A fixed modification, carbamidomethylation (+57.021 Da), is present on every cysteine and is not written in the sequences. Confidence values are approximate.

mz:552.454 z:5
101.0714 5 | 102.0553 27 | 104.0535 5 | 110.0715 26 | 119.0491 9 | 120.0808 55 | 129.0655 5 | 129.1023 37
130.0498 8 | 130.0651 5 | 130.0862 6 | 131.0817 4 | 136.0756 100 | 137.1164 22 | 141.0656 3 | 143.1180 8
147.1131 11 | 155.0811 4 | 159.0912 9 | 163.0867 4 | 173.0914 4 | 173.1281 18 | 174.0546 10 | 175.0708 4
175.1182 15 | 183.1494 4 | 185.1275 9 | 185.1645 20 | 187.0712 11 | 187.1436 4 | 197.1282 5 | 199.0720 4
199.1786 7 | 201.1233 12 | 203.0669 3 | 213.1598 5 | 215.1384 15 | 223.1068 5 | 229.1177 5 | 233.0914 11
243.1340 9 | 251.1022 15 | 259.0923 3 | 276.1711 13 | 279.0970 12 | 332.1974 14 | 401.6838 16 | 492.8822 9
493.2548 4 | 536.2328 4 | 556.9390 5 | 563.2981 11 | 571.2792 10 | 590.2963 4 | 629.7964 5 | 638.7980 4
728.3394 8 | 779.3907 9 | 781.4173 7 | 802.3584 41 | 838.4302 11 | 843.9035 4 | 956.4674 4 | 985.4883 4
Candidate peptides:
1) YDYNSGEELESYKGHFGPIHCVR as its M+1 isotope: tentative
2) YDYN(deam)SGEELESYKGHFGPIHCVR: doubtful
Species: Homo sapiens
Peak annotations, taking the likeliest candidate:
ion	m/z
imm E	102.0553
imm H	110.0715
imm F	120.0808
imm Y	136.0756
y1	175.1182
a2	251.1022
b2	279.0970
y8^2	493.2548
y4	571.2792
y10^2	590.2963
y13^2	779.3907
y6	781.4173
y7	838.4302
y14^2	843.9035
y16-NH3^2	956.4674
y8	985.4883

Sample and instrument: Sample: Homo sapiens. Experimental condition: material: breast tumour tissue (FFPE) spiked with super-SILAC mix. The proteins were cleaved with trypsin. Fragmentation type: HCD.